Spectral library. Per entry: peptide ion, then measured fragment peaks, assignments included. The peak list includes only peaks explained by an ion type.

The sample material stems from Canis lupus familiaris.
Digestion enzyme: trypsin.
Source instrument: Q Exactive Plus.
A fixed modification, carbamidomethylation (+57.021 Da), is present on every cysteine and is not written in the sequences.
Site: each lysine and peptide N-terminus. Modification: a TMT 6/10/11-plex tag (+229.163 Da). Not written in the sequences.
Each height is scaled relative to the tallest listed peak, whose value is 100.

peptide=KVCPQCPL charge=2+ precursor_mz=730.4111
133.043	9.3% (C(cam) immonium)
229.154	53.9% (y2)
230.170	100.0% (cleaved tag)
371.174	6.4% (y3-H2O)
386.147	9.8% (internal-CPQ)
389.184	15.2% (y3)
536.323	44.0% (b5 2+)
587.428	17.7% (b1)
616.338	35.7% (b6 2+)
686.498	9.2% (b2)
721.902	7.7% (precursor-NH3 2+)
818.533	7.5% (a3)
846.524	12.7% (b3)
1071.636	11.6% (b5)
1231.677	7.5% (b6)
Probability: 95%

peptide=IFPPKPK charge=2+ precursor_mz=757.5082
120.081	6.6% (F immonium)
230.170	100.0% (cleaved tag)
315.259	31.0% (a1)
343.254	51.3% (b1)
376.276	14.7% (y1)
455.319	4.6% (y2-H2O)
462.329	7.9% (a2)
464.325	4.6% (y4 2+)
473.329	33.5% (y2)
490.322	42.9% (b2)
512.850	31.5% (y5 2+)
521.346	4.9% (b5 2+)
552.371	8.3% (internal-PPK)
586.384	11.6% (y6 2+)
587.379	5.2% (b3)
699.440	4.3% (internal-FPPK)
830.586	5.2% (y3)
927.639	14.7% (y4)
1023.684	3.3% (b5-H2O)
1024.691	41.4% (y5)
1041.685	3.6% (b5)
1171.760	16.1% (y6)
Probability: 99%